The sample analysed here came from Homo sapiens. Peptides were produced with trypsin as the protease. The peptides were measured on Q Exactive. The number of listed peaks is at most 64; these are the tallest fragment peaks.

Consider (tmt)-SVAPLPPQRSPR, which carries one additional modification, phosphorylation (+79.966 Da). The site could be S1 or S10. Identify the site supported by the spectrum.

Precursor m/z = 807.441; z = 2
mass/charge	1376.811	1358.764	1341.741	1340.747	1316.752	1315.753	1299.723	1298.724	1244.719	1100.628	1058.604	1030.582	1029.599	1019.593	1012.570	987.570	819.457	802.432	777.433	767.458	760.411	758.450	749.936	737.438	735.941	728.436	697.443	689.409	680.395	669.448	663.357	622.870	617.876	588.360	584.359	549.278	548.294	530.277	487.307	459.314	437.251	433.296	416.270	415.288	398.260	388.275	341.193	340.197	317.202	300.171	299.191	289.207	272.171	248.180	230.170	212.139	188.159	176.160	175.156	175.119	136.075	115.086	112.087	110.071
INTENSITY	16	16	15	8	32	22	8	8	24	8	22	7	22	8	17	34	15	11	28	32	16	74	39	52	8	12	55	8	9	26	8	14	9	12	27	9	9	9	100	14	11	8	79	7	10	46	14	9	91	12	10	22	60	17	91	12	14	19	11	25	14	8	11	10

b1 at 317.202, b2 at 416.270 and b3 at 487.307: consistent with S10, not with S1. Position of the modification: S10. Written out: (tmt)-SVAPLPPQRS(ph)PR.

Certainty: very high, 99%
Peak labels: 112.087 is immonium R-17, 175.119 is y1, 230.170 is intact tag, 272.171 is y2, 289.207 is a1, 317.202 is b1, 341.193 is y3-98, 388.275 is a2, 398.260 is b2-18, 416.270 is b2, 459.314 is a3, 487.307 is b3, 584.359 is b4, 588.360 is b9^2, 622.870 is b10-98^2, 669.448 is a5, 689.409 is int(PLPPQR), 697.443 is b5, 758.450 is p-98^2, 819.457 is y7-98, 1029.599 is y9-98, 1100.628 is y10-98, 1244.719 is b10-98